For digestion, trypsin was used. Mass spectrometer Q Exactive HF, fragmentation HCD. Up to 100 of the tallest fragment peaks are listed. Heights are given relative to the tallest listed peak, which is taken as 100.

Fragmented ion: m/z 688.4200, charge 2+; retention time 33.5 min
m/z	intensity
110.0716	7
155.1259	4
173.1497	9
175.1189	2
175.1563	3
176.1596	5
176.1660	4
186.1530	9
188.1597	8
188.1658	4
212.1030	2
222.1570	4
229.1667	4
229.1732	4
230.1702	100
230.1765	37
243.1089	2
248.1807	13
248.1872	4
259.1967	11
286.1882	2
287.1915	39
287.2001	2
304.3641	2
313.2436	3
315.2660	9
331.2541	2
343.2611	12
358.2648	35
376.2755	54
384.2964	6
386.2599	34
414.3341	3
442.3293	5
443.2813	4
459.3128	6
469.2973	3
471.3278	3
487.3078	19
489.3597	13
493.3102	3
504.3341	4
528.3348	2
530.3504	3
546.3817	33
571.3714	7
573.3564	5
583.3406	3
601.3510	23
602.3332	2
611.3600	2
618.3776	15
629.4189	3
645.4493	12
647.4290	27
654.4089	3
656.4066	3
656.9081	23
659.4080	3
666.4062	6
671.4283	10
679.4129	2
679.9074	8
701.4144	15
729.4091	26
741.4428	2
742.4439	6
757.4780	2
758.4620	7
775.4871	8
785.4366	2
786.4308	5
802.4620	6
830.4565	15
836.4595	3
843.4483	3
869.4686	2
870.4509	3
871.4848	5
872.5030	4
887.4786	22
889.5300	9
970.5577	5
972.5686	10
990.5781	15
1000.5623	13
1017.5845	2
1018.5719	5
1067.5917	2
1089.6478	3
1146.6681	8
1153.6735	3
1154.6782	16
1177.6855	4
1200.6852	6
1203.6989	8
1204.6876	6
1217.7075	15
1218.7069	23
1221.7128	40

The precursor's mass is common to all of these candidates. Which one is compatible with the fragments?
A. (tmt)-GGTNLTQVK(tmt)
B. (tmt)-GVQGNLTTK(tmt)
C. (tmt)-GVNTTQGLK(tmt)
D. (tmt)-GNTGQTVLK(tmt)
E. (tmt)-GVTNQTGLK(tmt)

E

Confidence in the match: 99%
Peak assignments: 230.1702 -> whole tag | 376.2755 -> y1 | 287.1915 -> b1 | 358.2648 -> a2 | 386.2599 -> b2 | 546.3817 -> y3 | 647.4290 -> y4 | 729.4091 -> b5 | 601.3510 -> b4 | 887.4786 -> b7 | 487.3078 -> b3 | 990.5781 -> y7 | 701.4144 -> a5 | 830.4565 -> b6 | 1000.5623 -> b8 | 489.3597 -> y2 | 259.1967 -> a1 | 972.5686 -> y7-H2O | 889.5300 -> y6 | 775.4871 -> y5 | 679.9074 -> p-NH3^2 | 758.4620 -> y5-NH3 | 802.4620 -> a6 | 459.3128 -> a3 | 573.3564 -> a4 | 872.5030 -> y6-NH3 | 469.2973 -> b3-H2O | 1089.6478 -> y8 | 629.4189 -> y4-H2O | 870.4509 -> b7-NH3 | 583.3406 -> b4-H2O | 869.4686 -> b7-H2O | 679.4129 -> p-H2O^2 | 243.1089 -> int NQ | 757.4780 -> y5-H2O